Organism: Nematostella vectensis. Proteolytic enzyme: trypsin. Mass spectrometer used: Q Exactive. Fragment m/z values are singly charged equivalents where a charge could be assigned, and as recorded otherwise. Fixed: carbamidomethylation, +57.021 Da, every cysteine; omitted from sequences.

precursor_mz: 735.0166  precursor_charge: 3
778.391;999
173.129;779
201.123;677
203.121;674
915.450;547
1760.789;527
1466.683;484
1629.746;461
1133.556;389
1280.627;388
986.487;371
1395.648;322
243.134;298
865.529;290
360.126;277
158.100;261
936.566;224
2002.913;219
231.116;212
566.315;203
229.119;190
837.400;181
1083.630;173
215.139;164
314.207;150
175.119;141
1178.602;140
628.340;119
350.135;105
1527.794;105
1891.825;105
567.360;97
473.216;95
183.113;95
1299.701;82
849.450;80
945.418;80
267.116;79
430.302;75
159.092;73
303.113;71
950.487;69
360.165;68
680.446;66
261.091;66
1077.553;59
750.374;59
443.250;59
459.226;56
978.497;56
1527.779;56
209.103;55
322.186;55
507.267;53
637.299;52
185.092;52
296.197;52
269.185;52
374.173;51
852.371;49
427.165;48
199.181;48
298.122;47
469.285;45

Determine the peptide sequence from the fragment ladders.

Charge 3+ and m/z 735.0166 put the neutral mass of the precursor at 2202.028 Da.

y ions, from the C-terminus, starting at water plus a proton (19.018):
y1 175.119: +156.101 = R
y(n) 566.315: +391.196 = a gap, not read here
y(n) 778.391: +212.076 = tentatively D + P, order unknown
y(n) 915.450: +137.059 = H
y(n) 986.487: +71.037 = A
y(n) 1133.556: +147.069 = F
y(n) 1280.627: +147.071 = F
y(n) 1395.648: +115.021 = D
y(n) 1466.683: +71.035 = A
y(n) 1629.746: +163.063 = Y
y(n) 1760.789: +131.043 = M
y(n) 2002.913: +242.124 = tentatively E + L/I, or K + N, order unknown
From the last y ion up to MH+: 200.12 = tentatively L/I + S, or T + V, order unknown

b ions read from the N-terminal end; the starting point is a proton (1.007):
b2 201.123: +200.116 = tentatively L/I + S, or T + V, order unknown
b3 314.207: +113.084 = L/I
b4 443.250: +129.043 = E

From these steps alone: <gap 200.116>LEMYADFFAH<gap 212.076><gap 391.196>R. Mass does not tell L from I, so L stands for either.

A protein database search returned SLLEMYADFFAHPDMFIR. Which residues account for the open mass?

200.116 = SL (calculated 200.116)
212.076 = PD (calculated 212.080)
391.196 = MFI (calculated 391.193)
Whole peptide: calculated 2202.028 Da, measured 2202.028.

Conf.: 99%
Fragment matches:
ion	m/z
y6+	778.39
a2+	173.13
b2+	201.12
y7+	915.45
y14+	1760.79
y12+	1466.68
y13+	1629.75
y9+	1133.56
y10+	1280.63
y8+	986.49
y11+	1395.65
LE internal	243.13
y16+	2002.91
y4+	566.32
LE-CO internal	215.14
b3+	314.21
y1+	175.12
YAD internal	350.14
b2-H2O+	183.11
y15++	945.42
EM internal	261.09
b4+	443.25
AH internal	209.10
b3-H2O+	296.20
LEM internal	374.17